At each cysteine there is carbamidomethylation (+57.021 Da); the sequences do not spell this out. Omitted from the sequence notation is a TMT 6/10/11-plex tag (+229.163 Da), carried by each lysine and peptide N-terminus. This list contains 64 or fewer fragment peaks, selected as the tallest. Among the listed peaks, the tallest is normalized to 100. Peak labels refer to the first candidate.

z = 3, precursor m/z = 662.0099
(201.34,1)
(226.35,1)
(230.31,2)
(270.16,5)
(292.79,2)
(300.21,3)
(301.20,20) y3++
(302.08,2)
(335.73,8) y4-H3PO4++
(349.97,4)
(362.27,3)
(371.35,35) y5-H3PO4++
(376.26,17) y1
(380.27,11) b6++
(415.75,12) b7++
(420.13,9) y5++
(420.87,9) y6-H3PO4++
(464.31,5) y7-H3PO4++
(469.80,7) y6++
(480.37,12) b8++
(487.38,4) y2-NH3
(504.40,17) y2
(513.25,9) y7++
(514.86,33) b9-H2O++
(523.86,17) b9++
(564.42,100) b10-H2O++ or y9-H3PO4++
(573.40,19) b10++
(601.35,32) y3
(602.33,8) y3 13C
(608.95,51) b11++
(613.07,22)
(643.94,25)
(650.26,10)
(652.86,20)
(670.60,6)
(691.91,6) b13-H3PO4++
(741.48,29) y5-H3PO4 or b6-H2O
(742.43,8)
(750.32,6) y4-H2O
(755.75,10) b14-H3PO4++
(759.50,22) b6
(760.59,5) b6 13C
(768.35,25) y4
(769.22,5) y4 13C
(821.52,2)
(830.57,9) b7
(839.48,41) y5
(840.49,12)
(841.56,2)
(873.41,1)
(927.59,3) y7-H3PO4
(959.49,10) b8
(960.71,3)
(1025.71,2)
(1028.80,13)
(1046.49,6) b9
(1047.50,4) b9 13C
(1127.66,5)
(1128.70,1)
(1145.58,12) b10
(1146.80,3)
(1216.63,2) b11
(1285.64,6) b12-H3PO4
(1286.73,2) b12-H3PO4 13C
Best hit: NGSTAVAESVAS(ph)PQK
Match confidence: 99%
Runners-up: none in contention
Modifications: phosphorylation on S12 | Theoretical neutral mass: 1983.0080 Da | Explained intensity: 80% | Cleavages seen: 9 of 14 | From protein: TP53-binding protein 1 (TP53BP1, Q12888) | Protein positions: 1017-1031 | Species: Homo sapiens

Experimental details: The origin of the sample is Homo sapiens. Conditions of this sample: strain: ALL-5 primary acute lymphoblastic leukemia cells; material: cells (G1 phase, elutriated); health: acute lymphoblastic leukemia; medium: Iscove's Modified Dulbecco's Medium with supplements; extract: phosphopeptide enriched (TiO2 and Fe-NTA). The proteins were cleaved with trypsin. The instrument in this experiment was Orbitrap Fusion Lumos. The fragment scans are low resolution (about ±0.5 m/z).